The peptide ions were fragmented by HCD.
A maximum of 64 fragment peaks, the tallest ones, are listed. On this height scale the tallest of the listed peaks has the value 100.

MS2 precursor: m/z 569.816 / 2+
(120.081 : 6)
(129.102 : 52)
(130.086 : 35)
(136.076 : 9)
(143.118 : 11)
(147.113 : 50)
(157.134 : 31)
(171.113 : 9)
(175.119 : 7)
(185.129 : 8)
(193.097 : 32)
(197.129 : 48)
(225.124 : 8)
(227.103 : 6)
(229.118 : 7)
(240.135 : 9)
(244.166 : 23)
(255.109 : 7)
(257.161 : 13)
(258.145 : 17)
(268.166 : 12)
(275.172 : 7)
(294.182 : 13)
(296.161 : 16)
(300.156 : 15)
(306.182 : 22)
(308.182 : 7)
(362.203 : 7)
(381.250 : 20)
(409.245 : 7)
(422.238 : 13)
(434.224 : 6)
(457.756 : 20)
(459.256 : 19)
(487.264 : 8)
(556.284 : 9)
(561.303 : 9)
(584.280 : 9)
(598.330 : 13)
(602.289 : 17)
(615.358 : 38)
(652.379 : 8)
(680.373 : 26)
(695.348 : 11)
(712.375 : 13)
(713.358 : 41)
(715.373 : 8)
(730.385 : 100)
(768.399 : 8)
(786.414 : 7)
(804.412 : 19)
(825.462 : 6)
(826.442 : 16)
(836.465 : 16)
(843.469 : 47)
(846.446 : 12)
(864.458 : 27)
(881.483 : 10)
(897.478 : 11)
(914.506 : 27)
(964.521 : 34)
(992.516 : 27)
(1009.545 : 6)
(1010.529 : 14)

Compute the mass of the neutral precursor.
1137.617 Da [(m/z − 1.00728) × 2].

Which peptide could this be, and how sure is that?
1) (pyro)-QLAIDRPSQK (99%)

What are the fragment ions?
147.113 (y1), 275.172 (y2), 362.203 (y3), 459.256 (y4), 615.358 (y5), 308.182 (y5(2+)), 730.385 (y6), 843.469 (y7), 422.238 (y7(2+)), 914.506 (y8), 457.756 (y8(2+)), 225.124 (b2), 296.161 (b3), 409.245 (b4), 680.373 (b6), 864.458 (b8), 992.516 (b9), 129.102 (y1-H2O), 130.086 (y1-NH3), 257.161 (y2-H2O), 258.145 (y2-NH3), 598.330 (y5-NH3), 712.375 (y6-H2O), 713.358 (y6-NH3), 825.462 (y7-H2O), 826.442 (y7-NH3), 897.478 (y8-NH3), 846.446 (b8-H2O), 197.129 (a2), 268.166 (a3), 381.250 (a4), 652.379 (a6), 836.465 (a8), 964.521 (a9), 561.303 (precursor-NH3(2+)), 157.134 (internal LA-CO), 185.129 (internal LA), 229.118 (internal ID), 300.156 (internal AID)

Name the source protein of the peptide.
Alpha-tubulin N-acetyltransferase 1 (ATAT1, Q5SQI0), residues 153 to 162.